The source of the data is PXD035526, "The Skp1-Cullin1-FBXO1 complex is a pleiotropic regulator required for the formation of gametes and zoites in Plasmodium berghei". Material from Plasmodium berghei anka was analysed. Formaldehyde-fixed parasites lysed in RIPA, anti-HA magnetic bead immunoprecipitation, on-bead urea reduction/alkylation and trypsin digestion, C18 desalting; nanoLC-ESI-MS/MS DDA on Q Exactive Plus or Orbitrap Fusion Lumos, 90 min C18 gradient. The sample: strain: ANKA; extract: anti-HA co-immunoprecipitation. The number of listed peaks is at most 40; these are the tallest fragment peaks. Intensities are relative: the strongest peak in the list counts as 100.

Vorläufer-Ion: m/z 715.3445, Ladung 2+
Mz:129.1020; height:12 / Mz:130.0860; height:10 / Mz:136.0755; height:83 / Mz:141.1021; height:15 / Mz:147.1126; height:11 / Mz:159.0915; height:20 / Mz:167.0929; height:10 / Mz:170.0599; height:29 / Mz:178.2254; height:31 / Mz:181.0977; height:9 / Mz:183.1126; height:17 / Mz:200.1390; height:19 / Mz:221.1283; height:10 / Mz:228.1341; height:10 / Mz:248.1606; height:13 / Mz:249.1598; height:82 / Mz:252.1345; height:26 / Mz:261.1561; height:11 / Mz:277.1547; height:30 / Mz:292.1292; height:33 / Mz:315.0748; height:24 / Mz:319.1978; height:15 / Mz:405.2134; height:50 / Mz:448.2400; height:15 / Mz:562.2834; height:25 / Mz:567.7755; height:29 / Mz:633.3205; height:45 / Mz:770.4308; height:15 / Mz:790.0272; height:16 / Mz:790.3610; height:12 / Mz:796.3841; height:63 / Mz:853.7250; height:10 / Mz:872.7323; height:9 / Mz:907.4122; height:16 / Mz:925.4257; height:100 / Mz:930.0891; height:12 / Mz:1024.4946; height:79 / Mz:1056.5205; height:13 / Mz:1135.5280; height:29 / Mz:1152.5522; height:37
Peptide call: LYQVEYANEATK with an M+1 precursor
Estimated probability: 0.85
Alternative assignments: anything else, probability 0.15
Modifications: none | Chemical formula: C64H97N15O22 | Theoretical neutral mass: 1427.6933 Da | Intensity explained: 74% | Observed mass: 1428.674 Da (M+1 peak)
Fragment matches: 129.10 y1-H2O; 130.09 y1-NH3; 136.08 imm Y; 147.11 y1; 200.14 int QV-CO; 228.13 int QV; 248.16 y2; 249.16 a2; 277.15 b2; 292.13 int YQ; 319.20 y3; 405.21 b3; 448.24 y4; 562.28 y5; 567.78 y10-H2O++; 633.32 b5; 796.38 b6; 907.41 y8-H2O; 925.43 y8; 1024.49 y9; 1135.53 y10-NH3; 1152.55 y10